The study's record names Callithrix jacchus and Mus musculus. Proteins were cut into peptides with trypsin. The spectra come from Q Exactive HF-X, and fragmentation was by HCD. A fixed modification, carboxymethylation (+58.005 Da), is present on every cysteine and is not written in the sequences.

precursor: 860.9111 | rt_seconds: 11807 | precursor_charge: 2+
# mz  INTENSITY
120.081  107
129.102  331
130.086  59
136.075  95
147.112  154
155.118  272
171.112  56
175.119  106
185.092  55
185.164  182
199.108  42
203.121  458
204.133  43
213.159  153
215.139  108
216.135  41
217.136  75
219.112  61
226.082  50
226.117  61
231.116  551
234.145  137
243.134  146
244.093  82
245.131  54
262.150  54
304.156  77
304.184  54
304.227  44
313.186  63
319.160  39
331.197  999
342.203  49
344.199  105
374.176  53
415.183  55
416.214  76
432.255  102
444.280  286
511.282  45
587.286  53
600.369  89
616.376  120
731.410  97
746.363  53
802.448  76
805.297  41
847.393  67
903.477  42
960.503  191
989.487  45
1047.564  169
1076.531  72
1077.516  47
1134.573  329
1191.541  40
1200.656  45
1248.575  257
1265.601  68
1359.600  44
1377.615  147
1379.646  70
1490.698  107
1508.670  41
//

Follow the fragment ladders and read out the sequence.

From precursor m/z 860.9111 and charge 2+, the neutral mass comes to 1719.808 Da.

The y ions, taken from the C-terminus, build up from water plus a proton (19.018):
y1 147.112: +128.094 = K
y2 234.145: +87.033 = S
y3 331.197: +97.052 = P
y4 444.280: +113.083 = L/I
y 600.369: +156.089 = maybe R, or G + V; order not shown
y 731.410: +131.041 = M
y 989.487: +258.077 = maybe C(+58.01) + P, or E + E; order not shown
y 1076.531: +87.044 = S
y 1248.575: +172.044 = maybe D + G; order not shown
y 1377.615: +129.040 = E
y 1490.698: +113.083 = L/I
Final y -> MH+: 230.12 = maybe M + V; order not shown

b ladder as read from the N-terminus, with a proton (1.007) as the base:
b2 231.116: +230.109 = maybe E + T, or M + V; order not shown
b3 344.199: +113.083 = L/I

Reading, N- to C-terminus: [230.109]LE[172.044]S[258.077]M[156.089]LPSK (unresolved stretches are given as masses). Each L may be isoleucine.

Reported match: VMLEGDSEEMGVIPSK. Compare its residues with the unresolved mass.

230.109: VM, 230.109 by calculation
172.044: GD, 172.048 by calculation
258.077: EE, 258.085 by calculation
156.089: GV, 156.090 by calculation
Total: 1719.806 Da calculated, 1719.808 Da from the precursor.

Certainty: 99%
Peaks accounted for:
m/z 331.197: y(3)
m/z 231.116: b(2)
m/z 203.121: a(2)
m/z 129.102: y(1)-H2O
m/z 444.280: y(4)
m/z 1248.575: y(12)
m/z 185.164: int VI-CO
m/z 147.112: y(1)
m/z 213.159: int VI
m/z 1377.615: y(13)
m/z 243.134: int LE
m/z 234.145: y(2)
m/z 215.139: int LE-CO
m/z 1490.698: y(14)
m/z 344.199: b(3)
m/z 731.410: y(7)
m/z 600.369: y(6)
m/z 217.136: int ML-CO
m/z 1076.531: y(10)
m/z 313.186: y(3)-H2O
m/z 130.086: y(1)-NH3
m/z 415.183: int LEGD
m/z 185.092: int PS
m/z 245.131: int ML
m/z 374.176: int MLE
m/z 989.487: y(9)
m/z 1359.600: y(13)-H2O
m/z 216.135: y(2)-H2O